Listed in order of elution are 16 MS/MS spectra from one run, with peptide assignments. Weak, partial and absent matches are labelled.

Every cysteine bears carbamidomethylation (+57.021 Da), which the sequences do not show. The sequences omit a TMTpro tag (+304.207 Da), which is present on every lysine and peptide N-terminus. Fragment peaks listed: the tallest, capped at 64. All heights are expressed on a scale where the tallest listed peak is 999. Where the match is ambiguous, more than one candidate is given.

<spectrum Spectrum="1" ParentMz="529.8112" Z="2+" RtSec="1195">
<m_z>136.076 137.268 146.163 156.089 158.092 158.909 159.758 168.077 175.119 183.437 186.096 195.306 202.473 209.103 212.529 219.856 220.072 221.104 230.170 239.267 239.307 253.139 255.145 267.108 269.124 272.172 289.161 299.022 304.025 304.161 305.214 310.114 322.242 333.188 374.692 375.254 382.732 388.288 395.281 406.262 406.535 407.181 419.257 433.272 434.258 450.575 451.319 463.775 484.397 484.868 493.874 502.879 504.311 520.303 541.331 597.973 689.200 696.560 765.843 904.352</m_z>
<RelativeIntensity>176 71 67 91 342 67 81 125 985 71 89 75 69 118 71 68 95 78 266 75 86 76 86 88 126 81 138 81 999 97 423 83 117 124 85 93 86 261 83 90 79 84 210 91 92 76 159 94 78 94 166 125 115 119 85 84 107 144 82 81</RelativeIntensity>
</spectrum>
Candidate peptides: unknown

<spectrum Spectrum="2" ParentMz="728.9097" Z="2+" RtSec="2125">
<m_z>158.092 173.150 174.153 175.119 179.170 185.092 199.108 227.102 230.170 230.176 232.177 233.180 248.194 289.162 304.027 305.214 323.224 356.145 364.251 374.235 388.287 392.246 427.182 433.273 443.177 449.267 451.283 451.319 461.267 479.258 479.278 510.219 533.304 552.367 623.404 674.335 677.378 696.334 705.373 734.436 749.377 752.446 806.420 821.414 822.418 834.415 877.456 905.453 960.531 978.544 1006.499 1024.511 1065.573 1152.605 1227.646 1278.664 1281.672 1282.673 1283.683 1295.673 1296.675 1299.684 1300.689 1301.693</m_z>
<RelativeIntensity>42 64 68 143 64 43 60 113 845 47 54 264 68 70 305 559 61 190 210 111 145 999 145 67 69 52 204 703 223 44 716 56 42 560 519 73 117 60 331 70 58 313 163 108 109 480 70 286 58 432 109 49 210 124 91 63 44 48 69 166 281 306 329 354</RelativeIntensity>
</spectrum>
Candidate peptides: no confident match

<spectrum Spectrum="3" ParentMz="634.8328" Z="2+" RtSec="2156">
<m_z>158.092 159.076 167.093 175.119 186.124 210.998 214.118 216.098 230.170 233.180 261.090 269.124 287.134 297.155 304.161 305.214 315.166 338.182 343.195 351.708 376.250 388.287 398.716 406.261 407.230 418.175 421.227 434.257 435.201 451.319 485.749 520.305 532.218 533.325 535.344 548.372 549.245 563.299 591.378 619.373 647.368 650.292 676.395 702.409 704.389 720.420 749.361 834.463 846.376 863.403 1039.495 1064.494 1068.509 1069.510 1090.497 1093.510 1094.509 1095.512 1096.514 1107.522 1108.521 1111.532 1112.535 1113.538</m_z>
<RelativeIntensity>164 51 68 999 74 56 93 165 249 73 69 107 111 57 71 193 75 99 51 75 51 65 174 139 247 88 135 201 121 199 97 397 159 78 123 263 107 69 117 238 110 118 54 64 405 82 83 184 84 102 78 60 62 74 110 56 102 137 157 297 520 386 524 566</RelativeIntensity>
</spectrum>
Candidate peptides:
1. TNVTNMER	0.98
PTMs: only the fixed ones
Error: -0.4 ppm
Backbone bonds with an ion: 7 of 7
Protein: Retinol dehydrogenase 7 (Rdh7, P55006)
Taxon: Rattus norvegicus
Interpreted peaks:
* 158.092 = y_1-NH3
* 175.119 = y_1
* 287.134 = y_2-NH3
* 297.155 = int. NVT-H2O
* 304.161 = y_2
* 305.214 = whole tag
* 315.166 = int. NVT
* 406.261 = b_1
* 418.175 = y_3-NH3
* 435.201 = y_3
* 520.305 = b_2
* 532.218 = y_4-NH3
* 549.245 = y_4
* 591.378 = a_3
* 619.373 = b_3
* 650.292 = y_5
* 702.409 = b_4-H2O
* 720.420 = b_4
* 749.361 = y_6
* 834.463 = b_5
* 846.376 = y_7-NH3
* 863.403 = y_7

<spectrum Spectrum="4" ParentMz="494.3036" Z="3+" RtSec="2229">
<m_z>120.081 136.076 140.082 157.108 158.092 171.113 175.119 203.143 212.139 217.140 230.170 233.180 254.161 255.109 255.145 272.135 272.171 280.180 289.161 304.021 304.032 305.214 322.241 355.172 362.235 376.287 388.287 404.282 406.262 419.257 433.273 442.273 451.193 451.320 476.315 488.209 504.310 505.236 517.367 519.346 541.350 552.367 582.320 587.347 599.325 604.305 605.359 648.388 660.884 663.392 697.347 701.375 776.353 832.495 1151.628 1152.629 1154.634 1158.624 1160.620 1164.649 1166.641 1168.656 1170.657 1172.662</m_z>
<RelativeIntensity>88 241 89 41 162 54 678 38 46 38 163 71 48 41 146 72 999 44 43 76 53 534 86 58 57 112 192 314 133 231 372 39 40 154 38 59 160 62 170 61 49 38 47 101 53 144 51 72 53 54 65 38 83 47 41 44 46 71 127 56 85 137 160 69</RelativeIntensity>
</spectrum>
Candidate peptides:
1. TLEKEPR	0.70
2. something unlisted	0.30
Interpreted peaks:
* 157.108 = y_1-H2O
* 158.092 = y_1-NH3
* 175.119 = y_1
* 254.161 = y_2-H2O
* 255.145 = y_2-NH3
* 272.171 = y_2
* 305.214 = whole tag
* 406.262 = b_1
* 519.346 = b_2
* 648.388 = b_3

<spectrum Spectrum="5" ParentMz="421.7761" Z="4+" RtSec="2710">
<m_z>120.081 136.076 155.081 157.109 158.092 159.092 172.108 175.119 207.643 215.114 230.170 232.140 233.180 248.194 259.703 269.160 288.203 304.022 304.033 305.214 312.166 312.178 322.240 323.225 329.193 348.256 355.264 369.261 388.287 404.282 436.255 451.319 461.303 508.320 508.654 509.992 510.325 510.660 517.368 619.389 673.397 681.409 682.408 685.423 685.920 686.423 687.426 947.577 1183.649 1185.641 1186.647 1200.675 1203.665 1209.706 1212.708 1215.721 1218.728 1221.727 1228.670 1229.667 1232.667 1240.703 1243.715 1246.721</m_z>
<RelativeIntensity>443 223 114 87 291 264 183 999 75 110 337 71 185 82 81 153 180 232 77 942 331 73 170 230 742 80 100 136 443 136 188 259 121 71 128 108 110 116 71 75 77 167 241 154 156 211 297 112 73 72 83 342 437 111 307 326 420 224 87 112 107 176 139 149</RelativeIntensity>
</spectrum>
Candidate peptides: no peptide assigned

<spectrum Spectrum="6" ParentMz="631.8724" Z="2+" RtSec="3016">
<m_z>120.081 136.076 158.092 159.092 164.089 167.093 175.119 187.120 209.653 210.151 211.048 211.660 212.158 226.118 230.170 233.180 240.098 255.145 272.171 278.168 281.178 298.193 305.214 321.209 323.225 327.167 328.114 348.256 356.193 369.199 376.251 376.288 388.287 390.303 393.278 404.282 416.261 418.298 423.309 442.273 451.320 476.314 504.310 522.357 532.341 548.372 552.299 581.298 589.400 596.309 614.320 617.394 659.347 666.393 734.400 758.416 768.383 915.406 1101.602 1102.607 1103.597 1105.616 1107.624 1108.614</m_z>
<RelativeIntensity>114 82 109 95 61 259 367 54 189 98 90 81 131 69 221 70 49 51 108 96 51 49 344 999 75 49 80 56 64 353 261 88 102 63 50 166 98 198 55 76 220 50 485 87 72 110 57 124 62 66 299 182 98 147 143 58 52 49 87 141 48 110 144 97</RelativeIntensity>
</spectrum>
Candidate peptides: not identified

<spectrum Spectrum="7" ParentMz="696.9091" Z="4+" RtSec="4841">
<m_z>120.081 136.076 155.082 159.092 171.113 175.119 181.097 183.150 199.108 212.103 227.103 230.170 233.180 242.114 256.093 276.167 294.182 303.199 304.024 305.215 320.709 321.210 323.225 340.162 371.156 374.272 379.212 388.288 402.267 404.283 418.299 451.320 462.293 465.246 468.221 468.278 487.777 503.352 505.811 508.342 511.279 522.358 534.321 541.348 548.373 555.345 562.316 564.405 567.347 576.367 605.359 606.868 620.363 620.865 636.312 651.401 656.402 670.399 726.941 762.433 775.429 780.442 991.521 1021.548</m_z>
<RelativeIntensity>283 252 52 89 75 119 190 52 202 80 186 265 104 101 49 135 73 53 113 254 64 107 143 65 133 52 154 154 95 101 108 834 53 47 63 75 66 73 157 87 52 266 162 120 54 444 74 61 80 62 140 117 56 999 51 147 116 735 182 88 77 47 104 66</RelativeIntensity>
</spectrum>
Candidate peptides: unassigned

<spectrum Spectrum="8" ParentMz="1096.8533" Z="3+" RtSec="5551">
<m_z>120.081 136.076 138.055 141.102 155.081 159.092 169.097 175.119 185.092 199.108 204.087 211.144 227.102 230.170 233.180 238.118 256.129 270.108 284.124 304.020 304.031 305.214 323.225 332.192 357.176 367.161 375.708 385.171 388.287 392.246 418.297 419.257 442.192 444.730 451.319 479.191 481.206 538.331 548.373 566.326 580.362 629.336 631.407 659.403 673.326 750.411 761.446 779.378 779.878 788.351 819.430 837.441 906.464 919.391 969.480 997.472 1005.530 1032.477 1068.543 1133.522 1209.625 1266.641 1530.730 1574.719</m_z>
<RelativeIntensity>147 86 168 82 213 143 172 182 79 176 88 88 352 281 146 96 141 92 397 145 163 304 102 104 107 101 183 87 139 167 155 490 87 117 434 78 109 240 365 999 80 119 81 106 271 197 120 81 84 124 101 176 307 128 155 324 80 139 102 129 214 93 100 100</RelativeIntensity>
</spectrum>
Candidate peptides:
1. NFPSSCVLGPEGTPASWTLM[Oxidation]DQTGEMR	0.55
2. NFPSSCVLGPEGTPASWTLMDQTGEM[Oxidation]R	0.25
3. something unlisted	0.20
Positional isomers that this scan does not fully resolve.
Interpreted peaks (top candidate):
* 120.081 = imm F
* 159.092 = imm W
* 175.119 = y_1
* 238.118 = int. GTP-H2O
* 256.129 = int. GTP
* 284.124 = int. GPE
* 305.214 = whole tag
* 357.176 = int. TPAS
* 385.171 = int. PEGT
* 419.257 = b_1
* 538.331 = a_2
* 566.326 = b_2
* 750.411 = b_4
* 819.430 = b_5-H2O
* 837.441 = b_5
* 919.391 = y_8-CH4SO
* 969.480 = a_6
* 997.472 = b_6
* 1032.477 = y_9-CH4SO
* 1133.522 = y_10-CH4SO
* 1209.625 = b_8
* 1266.641 = b_9
* 1574.719 = y_14-CH4SO

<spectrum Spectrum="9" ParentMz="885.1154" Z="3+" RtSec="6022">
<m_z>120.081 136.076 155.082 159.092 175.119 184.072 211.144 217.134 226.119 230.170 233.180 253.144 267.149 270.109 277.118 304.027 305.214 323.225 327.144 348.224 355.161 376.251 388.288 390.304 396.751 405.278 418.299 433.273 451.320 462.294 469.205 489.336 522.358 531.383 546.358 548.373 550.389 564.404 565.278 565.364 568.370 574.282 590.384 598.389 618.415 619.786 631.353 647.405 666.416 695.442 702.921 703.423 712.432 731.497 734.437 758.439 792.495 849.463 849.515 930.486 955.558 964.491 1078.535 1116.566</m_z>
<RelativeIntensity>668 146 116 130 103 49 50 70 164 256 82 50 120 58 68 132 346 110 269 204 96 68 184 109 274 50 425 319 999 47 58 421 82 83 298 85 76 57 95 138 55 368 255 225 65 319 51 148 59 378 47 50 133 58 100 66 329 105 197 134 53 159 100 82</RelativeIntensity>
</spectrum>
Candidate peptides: none found
Seems to contain ions of: LATGSDDNCAAFFEGPPFK [z=3] - y_1 451.320, b_2 489.336, b_3 590.384, y_2 598.389, b_4 647.405, y_3 695.442, b_5 734.437, y_4 792.495, b_6 849.463, y_5 849.515, b_7 964.491, b_8 1078.535

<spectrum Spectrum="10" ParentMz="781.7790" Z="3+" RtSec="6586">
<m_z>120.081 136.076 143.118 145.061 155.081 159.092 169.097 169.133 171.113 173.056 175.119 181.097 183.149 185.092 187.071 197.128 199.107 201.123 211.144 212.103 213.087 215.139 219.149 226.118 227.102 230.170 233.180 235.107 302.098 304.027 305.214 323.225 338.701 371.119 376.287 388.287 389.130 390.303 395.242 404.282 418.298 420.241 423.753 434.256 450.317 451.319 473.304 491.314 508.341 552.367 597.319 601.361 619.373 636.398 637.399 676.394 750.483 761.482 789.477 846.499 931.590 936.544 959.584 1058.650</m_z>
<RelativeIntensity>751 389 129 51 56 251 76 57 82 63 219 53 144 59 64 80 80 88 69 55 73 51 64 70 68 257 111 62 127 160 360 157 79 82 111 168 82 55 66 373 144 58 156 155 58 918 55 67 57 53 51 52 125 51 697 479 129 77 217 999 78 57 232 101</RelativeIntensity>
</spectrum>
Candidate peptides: unassigned

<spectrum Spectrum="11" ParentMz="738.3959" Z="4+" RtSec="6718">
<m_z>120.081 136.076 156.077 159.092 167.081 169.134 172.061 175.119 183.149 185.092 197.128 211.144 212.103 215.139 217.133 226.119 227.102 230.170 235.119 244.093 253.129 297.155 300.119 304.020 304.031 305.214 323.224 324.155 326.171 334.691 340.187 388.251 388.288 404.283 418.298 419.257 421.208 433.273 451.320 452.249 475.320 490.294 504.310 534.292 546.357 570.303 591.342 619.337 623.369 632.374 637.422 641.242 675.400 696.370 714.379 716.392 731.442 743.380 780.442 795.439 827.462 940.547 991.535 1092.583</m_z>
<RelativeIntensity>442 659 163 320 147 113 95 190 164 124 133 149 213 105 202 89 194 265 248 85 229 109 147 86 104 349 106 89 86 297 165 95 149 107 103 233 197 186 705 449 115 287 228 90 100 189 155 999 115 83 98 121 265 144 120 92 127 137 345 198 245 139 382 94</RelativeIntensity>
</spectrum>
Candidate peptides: unknown

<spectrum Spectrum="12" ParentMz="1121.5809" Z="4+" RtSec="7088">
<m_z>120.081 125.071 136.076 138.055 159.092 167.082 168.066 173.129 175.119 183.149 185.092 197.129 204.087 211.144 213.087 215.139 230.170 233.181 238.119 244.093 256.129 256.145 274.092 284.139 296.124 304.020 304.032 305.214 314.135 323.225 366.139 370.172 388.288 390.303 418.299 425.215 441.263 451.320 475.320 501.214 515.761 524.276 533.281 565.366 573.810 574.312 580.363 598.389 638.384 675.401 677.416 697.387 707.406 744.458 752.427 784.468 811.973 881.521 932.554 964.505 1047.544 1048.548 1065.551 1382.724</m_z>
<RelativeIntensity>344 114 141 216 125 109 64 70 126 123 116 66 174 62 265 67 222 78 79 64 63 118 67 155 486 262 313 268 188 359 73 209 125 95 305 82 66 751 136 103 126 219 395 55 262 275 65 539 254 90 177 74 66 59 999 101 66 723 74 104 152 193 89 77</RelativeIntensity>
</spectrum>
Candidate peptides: no peptide assigned

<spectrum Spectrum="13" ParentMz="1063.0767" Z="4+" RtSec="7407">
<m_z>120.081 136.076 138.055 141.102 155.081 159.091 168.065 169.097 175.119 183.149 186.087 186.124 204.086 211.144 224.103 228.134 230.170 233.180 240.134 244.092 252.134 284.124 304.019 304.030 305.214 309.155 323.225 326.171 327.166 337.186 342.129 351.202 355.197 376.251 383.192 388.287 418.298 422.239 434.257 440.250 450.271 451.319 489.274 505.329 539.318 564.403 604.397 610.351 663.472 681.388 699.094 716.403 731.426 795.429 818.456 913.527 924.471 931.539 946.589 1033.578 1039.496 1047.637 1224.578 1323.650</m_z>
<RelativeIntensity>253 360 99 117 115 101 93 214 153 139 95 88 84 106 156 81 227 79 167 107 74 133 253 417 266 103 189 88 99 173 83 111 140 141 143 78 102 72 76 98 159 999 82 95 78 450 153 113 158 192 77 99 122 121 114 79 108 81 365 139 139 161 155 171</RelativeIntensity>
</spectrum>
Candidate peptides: unidentified

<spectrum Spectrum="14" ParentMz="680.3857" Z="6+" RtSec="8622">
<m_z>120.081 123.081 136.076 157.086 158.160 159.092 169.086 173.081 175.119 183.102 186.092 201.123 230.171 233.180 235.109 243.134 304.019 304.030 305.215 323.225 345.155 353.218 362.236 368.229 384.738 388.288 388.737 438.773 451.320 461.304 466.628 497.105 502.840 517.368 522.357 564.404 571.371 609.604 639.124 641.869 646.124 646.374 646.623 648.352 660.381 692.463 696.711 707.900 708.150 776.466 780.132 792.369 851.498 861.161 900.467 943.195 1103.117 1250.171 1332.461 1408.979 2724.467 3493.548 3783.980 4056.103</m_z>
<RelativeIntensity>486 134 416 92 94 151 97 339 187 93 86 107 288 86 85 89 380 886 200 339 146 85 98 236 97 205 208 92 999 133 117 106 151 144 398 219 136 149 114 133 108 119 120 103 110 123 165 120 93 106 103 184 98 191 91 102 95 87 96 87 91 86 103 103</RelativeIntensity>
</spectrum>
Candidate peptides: none found

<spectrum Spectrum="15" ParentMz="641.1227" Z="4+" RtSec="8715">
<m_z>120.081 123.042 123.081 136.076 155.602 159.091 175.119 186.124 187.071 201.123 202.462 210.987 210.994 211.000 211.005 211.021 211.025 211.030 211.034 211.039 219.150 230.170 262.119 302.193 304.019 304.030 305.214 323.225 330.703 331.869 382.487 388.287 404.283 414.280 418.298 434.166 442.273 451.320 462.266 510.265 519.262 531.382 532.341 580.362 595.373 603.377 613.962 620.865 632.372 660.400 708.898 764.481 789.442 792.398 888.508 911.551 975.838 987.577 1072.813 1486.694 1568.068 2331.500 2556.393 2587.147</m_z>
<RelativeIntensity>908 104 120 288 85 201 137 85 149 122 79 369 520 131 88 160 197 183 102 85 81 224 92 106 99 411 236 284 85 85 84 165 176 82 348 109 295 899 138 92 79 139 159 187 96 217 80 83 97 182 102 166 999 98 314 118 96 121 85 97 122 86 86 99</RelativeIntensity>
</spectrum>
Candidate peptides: unknown

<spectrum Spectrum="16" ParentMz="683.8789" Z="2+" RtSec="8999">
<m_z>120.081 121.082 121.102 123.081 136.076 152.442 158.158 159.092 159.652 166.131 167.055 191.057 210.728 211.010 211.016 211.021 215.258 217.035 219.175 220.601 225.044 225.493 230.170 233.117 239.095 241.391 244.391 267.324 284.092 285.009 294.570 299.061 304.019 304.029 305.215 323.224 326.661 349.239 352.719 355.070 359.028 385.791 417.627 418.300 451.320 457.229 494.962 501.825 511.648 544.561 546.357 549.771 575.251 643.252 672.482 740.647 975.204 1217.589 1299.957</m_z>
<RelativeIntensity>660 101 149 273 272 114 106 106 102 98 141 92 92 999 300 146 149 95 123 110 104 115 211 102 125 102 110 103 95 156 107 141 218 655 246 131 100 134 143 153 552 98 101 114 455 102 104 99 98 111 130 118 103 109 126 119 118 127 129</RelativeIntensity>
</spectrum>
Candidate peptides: unassigned

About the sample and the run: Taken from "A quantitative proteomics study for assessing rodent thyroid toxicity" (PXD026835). The sample material stems from Rattus norvegicus. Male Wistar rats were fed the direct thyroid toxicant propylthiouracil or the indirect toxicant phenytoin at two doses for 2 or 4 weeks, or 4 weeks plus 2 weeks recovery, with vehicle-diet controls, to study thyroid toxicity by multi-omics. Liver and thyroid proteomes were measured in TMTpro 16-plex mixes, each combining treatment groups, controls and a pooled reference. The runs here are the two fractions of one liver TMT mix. Experimental condition: strain: Wistar (RjHan:WI), male; material: liver; fraction: 2. The enzyme used for digestion was trypsin. How were the spectra acquired? On Q Exactive HF, using HCD.